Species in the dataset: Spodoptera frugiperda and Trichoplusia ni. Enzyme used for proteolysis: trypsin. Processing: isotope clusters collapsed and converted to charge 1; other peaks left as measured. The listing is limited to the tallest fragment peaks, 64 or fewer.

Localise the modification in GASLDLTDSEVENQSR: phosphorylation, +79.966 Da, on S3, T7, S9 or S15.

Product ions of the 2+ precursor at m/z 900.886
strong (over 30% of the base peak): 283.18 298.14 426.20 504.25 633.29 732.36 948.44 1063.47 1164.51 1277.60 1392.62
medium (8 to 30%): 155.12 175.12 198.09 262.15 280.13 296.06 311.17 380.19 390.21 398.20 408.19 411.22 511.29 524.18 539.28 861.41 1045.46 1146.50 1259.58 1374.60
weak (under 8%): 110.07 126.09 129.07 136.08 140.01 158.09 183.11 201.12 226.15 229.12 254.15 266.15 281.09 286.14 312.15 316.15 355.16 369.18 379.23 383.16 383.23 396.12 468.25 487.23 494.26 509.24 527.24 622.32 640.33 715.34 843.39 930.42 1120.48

The modification is assigned to S3: GAS[Phospho]LDLTDSEVENQSR. Checked against y10 at 1164.51, y11 at 1277.60 and y12 at 1392.62: S3 fits, no fit for T7. Fits S3, not S9: y8 at 948.44, y9 at 1063.47 and y10 at 1164.51. Evidence: y8 at 948.44, y9 at 1063.47 and y10 at 1164.51. Fits S3. Does not fit S15.

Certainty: 0.99
Identified fragments: 1164.51 is y10; 1063.47 is y9; 948.44 is y8; 1277.60 is y11; 1392.62 is y12; 426.20 is b5-H3PO4; 633.29 is y5; 504.25 is y4; 732.36 is y6; 298.14 is int SEV-H2O; 198.09 is b3-H3PO4; 539.28 is b6-H3PO4; 311.17 is b4-H3PO4; 861.41 is y7; 175.12 is y1; 1146.50 is y10-H2O; 262.15 is y2; 296.06 is b3; 1374.60 is y12-H2O; 1259.58 is y11-H2O; 1045.46 is y9-H2O; 390.21 is y3; 524.18 is b5; 930.42 is y8-H2O; 640.33 is b7-H3PO4; 229.12 is int LD; 201.12 is int LD-CO; 487.23 is y4-NH3; 843.39 is y7-H2O; 129.07 is b2; 158.09 is y1-NH3; 396.12 is int S[Phospho]LD; 715.34 is y6-NH3; 316.15 is int SEV; 281.09 is int S[Phospho]L